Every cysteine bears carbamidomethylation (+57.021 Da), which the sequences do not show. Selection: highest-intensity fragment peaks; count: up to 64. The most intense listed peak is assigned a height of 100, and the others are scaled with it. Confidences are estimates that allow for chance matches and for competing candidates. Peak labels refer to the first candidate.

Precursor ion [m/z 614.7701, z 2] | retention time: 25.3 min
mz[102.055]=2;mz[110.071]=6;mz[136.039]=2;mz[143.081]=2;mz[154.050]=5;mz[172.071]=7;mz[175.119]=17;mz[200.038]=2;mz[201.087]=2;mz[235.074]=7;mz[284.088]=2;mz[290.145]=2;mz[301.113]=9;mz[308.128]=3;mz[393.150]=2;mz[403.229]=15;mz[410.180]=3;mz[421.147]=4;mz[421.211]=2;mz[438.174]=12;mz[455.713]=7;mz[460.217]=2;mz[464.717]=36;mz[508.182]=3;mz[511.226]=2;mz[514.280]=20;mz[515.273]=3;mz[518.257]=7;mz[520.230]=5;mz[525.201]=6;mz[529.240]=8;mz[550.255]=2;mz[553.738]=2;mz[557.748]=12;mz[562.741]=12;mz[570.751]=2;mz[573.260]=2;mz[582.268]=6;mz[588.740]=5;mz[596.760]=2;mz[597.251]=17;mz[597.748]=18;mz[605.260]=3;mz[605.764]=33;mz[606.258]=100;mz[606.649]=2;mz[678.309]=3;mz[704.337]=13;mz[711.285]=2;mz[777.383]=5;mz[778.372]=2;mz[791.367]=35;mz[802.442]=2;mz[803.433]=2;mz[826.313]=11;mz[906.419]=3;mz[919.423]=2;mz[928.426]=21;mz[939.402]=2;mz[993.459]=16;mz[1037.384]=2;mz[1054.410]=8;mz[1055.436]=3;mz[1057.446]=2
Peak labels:
102.055  Imm-E
110.071  Imm-H
172.071  b2
175.119  y1
284.088  b3-NH3
290.145  y2
301.113  b3
403.229  y3
410.180  a4
421.147  b4-NH3
438.174  b4
455.713  y7-H2O^2+
464.717  y7^2+
508.182  b5-NH3
518.257  y4
520.230  y8-H2O^2+
525.201  b5
529.240  y8^2+
557.748  y9^2+
605.764  p-H2O^2+
606.258  p-NH3^2+
704.337  y5
711.285  b6
791.367  y6
826.313  b7
928.426  y7
939.402  b8
1037.384  b9-NH3
1054.410  b9
Call: NGEHSWDLDR [0.99]
Calculated monoisotopic mass: 1227.5269 Da | Matched intensity: 70% | Bonds covered: 9 of 9

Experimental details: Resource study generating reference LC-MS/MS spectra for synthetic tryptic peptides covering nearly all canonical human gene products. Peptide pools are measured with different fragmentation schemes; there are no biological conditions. Sample conditions: run type: standard. Precursor fragmentation: HCD. The sample consists of synthetic peptides.